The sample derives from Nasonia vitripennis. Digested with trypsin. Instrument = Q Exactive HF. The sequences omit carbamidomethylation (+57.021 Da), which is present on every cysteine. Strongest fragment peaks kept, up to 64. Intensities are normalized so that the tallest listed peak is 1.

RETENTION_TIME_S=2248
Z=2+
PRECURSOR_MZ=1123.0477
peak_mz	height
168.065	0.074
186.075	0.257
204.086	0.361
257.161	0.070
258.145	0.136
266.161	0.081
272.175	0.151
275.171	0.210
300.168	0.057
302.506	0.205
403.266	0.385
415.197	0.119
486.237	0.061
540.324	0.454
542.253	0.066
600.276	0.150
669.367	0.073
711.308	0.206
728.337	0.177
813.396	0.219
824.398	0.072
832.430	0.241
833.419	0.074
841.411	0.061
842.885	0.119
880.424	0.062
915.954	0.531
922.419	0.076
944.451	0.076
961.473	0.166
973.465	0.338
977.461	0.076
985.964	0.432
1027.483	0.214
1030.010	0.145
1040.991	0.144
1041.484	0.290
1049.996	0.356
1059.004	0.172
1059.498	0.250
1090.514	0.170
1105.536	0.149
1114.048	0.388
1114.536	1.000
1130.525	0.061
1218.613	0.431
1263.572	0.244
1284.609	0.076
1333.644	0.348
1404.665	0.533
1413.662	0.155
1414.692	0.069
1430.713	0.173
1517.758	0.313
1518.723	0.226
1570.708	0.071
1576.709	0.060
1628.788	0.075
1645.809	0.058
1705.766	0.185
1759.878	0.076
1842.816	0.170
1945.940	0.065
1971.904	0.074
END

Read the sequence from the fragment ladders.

Precursor: m/z 1123.0477; charge: 2+; neutral mass: 2244.081 Da.

y ladder, starting at 19.018 for water plus a proton, read from the C-terminus:
y2 275.171: +256.153 = a mass that would fit K + Q
y3 403.266: +128.095 = K
y4 540.324: +137.058 = H
y5 669.367: +129.043 = E
y6 832.430: +163.063 = Y
y7 961.473: +129.043 = E
y8 1090.514: +129.041 = E
y9 1218.613: +128.099 = K
y10 1333.644: +115.031 = D
y11 1404.665: +71.021 = A
y12 1517.758: +113.093 = L/I
y13 1645.809: +128.051 = Q
From the last y ion to the intact peptide (MH+): 599.28 = residues not identified by this step

The b ions, taken from the N-terminus, build up from a proton (1.007):
b2 300.168: +299.161 = a mass that would fit L/I + W
b3 415.197: +115.029 = D
b4 486.237: +71.040 = A
b5 600.276: +114.039 = N
b6 728.337: +128.061 = Q
b7 841.411: +113.074 = L/I
b 1027.483: +186.072 = a mass that would fit W, or A + D, or E + G
b 1284.609: +257.126 = a mass that would fit A + W, or E + K
b 1413.662: +129.053 = E
b 1576.709: +163.047 = Y
b 1705.766: +129.057 = E
b 1842.816: +137.050 = H
End of the b ladder to MH+ - H2O: 384.26 = residues not identified by this step

Putting the steps together: [299.161 Da]DANQLADKEEYEHK[256.153 Da]. This is not a full sequence. L = Leu or Ile.

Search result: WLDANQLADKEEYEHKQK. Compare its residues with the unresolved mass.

- WL: calculated 299.163, observed 299.161
- QK: calculated 256.154, observed 256.153
Its calculated mass is 2244.081 Da, and the precursor gives 2244.081.

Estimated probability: 0.99
What each peak is: [(275.17, "y2+"), (403.27, "y3+"), (540.32, "y4+"), (669.37, "y5+"), (832.43, "y6+"), (961.47, "y7+"), (1090.51, "y8+"), (1218.61, "y9+"), (1333.64, "y10+"), (1404.67, "y11+"), (1517.76, "y12+"), (1645.81, "y13+"), (1759.88, "y14+"), (880.42, "y14++"), (915.95, "y15++"), (1945.94, "y16+"), (973.47, "y16++"), (1030.01, "y17++"), (300.17, "b2+"), (415.20, "b3+"), (486.24, "b4+"), (600.28, "b5+"), (728.34, "b6+"), (841.41, "b7+"), (1027.48, "b9+"), (1284.61, "b11+"), (1413.66, "b12+"), (1576.71, "b13+"), (1705.77, "b14+"), (1842.82, "b15+"), (985.96, "b16++"), (1050.00, "b17++"), (257.16, "y2-H2O+"), (258.15, "y2-NH3+"), (944.45, "y7-NH3+"), (1628.79, "y13-NH3+"), (711.31, "b6-NH3+"), (824.40, "b7-NH3+"), (977.46, "b16-NH3++"), (1040.99, "b17-H2O++"), (1041.48, "b17-NH3++"), (272.18, "a2+"), (1114.05, "precursor-H2O++"), (1114.54, "precursor-NH3++"), (266.16, "internal-HK")]